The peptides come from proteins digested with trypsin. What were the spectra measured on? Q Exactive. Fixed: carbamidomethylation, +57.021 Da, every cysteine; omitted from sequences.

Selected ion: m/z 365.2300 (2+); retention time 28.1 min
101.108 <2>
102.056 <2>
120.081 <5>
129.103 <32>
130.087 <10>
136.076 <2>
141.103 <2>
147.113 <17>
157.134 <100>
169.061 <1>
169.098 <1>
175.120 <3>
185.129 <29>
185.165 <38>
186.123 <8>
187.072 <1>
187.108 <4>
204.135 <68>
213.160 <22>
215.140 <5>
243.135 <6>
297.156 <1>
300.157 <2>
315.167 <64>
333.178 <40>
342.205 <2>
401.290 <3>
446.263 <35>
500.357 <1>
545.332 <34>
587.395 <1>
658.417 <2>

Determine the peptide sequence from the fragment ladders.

The precursor, m/z 365.2300 with charge state 2+, has neutral mass 728.445 Da.

Starting from water plus a proton (19.018), the y series reads from the C-terminus:
y1 147.113: +128.095 = K
y2 204.135: +57.022 = G
y3 333.178: +129.043 = E
y4 446.263: +113.085 = L/I
y5 545.332: +99.069 = V
y6 658.417: +113.085 = L/I
Intact peptide (MH+) less the final y ion: 71.04 = A

ALVIEGK matches; calculated mass 728.443 Da. The ladders do not distinguish L from I.

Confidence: 99%
Assigned peaks: y1 at 147.11, y2 at 204.14, y3 at 333.18, y4 at 446.26, y5 at 545.33, y6 at 658.42, b2 at 185.13, y1-H2O at 129.10, y1-NH3 at 130.09, y2-H2O at 186.12, y2-NH3 at 187.11, y3-H2O at 315.17, a2 at 157.13, int(EG-H2O) at 169.06, int(LV-CO) at 185.17, int(EG) at 187.07, int(LV) at 213.16, int(IE-CO) at 215.14, int(IE) at 243.14, int(IEG) at 300.16, int(VIE) at 342.21, imm. K at 101.11, imm. E at 102.06